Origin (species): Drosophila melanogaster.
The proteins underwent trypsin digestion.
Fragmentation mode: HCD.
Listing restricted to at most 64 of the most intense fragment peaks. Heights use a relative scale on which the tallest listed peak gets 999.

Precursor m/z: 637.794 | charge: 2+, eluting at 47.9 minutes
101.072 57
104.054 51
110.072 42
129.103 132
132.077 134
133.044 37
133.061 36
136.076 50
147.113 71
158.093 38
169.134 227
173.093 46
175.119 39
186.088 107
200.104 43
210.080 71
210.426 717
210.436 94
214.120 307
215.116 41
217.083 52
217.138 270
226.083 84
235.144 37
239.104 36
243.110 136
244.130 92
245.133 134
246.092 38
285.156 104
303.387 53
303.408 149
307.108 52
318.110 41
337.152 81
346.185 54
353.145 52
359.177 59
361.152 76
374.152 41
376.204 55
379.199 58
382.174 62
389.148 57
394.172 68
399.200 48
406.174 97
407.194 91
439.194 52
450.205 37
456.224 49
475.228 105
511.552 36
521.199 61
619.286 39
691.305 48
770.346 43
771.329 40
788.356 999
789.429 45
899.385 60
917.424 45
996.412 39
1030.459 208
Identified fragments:
175.119  y1 +R
346.185  y3 +NG
475.228  y4 +E
691.305  y6 +TD
788.356  y7 +P
1030.459  y9 +NQ
245.133  b2 +IM
359.177  b3 +N
158.093  y1-NH3
215.116  y2-NH3
337.152  y6-H2O^2+
770.346  y7-H2O
771.329  y7-NH3
899.385  y8-NH3
217.138  a2
374.152  MNQ internal
101.072  Imm-Q
104.054  Imm-M
Sequence: IMNQPTDENGR (near certain, 99%)
Molecular formula: C50H83N17O20S
Cleavages seen: 7 of 10
From protein: RH64870p (Ucp4A, Q9VX14)
Position in protein: 273-283